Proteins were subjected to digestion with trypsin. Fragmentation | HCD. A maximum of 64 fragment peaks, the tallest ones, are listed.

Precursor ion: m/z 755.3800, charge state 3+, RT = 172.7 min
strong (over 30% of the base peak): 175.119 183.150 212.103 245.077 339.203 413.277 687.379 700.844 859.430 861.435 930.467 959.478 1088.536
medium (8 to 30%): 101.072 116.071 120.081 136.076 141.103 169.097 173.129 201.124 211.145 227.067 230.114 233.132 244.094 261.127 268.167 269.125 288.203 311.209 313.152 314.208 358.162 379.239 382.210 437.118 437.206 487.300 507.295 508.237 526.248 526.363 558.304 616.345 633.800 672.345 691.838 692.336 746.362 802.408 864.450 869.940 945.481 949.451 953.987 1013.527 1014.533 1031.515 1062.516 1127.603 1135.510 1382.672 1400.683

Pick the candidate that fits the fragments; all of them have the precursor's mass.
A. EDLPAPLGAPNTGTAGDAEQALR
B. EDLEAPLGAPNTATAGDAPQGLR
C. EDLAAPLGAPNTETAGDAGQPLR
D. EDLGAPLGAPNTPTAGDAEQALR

A

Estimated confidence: almost certain
Fragment assignments:
mz,ion
101.072,Imm-Q
141.103,internal-PA-CO
169.097,internal-PA
175.119,y_1
183.150,internal-LP-CO
211.145,internal-LP
212.103,internal-PN
227.067,b_2-H2O
230.114,internal-GTA
244.094,internal-AGD
245.077,b_2
268.167,internal-PLG
288.203,y_2
313.152,internal-PNT
339.203,internal-APLG
358.162,b_3
437.206,b_4-H2O
487.300,y_4
507.295,internal-PAPLGA
508.237,b_5-H2O
526.248,b_5
616.345,y_5
687.379,y_6
691.838,y_14-H2O^2+
692.336,y_14-NH3^2+
700.844,y_14^2+
802.408,y_7
859.430,y_8
861.435,y_18-NH3^2+
864.450,b_9
869.940,y_18^2+
930.467,y_9
945.481,y_20-NH3^2+
953.987,y_20^2+
1031.515,y_10
1088.536,y_11
1382.672,y_14-H2O
1400.683,y_14